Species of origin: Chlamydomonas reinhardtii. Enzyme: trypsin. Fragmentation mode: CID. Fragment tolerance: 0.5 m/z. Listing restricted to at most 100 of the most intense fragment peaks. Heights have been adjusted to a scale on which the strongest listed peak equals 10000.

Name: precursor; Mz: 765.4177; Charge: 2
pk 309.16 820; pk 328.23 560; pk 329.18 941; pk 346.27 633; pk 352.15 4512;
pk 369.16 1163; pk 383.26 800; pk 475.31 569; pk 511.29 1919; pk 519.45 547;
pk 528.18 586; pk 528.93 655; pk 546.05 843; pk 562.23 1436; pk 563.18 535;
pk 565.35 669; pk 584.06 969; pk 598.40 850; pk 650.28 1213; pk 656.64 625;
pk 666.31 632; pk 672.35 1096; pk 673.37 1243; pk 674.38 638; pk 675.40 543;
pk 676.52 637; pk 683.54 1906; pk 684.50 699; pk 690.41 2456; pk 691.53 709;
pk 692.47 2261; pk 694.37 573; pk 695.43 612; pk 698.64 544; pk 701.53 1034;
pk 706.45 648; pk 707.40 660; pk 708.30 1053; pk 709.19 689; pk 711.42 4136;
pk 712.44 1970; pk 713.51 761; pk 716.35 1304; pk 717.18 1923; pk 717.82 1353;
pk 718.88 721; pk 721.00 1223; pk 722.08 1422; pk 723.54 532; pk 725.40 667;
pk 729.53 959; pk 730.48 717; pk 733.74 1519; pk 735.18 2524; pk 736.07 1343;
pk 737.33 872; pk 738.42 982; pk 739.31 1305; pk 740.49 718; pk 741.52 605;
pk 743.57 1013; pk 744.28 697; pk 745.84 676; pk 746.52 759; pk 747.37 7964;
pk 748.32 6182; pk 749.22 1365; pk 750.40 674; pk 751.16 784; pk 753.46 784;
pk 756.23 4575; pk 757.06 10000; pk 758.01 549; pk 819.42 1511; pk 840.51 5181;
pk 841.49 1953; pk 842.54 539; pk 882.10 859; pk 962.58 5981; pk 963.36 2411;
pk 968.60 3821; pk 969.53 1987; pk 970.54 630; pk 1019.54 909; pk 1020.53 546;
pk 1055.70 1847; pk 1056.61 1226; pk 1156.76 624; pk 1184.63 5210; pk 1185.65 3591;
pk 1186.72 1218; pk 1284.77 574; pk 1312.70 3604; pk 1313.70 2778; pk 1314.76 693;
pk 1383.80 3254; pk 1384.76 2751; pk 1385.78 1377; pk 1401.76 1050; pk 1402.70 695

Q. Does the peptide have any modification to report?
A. No, none.

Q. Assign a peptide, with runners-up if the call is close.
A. RILQSIEQSEQAK
Probability correct: 99%
Not ruled out: none

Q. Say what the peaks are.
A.
y3-H2O	328.23
y3-NH3	329.18
y3	346.27
b3	383.26
y4	475.31
b4	511.29
y5	562.23
y5+i	563.18
b5	598.40
y6-H2O	672.35
y6-NH3	673.37
y6-NH3+i	674.38
y6	690.41
y6+i	691.53
b12^2	692.47
b6-NH3	694.37
b6	711.42
b6+i	712.44
precursor-H2O^2	756.23
y7	819.42
b7	840.51
b7+i	841.49
b8	968.60
b8+i	969.53
y9	1019.54
y9+i	1020.53
b9	1055.70
b9+i	1056.61
b10	1184.63
b10+i	1185.65
a11	1284.77
b11	1312.70
b11+i	1313.70
b12	1383.80
b12+i	1384.76

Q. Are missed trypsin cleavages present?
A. Yes, 1: after R1.

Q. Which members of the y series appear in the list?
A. y3, y4, y5, y6, y7 and y9.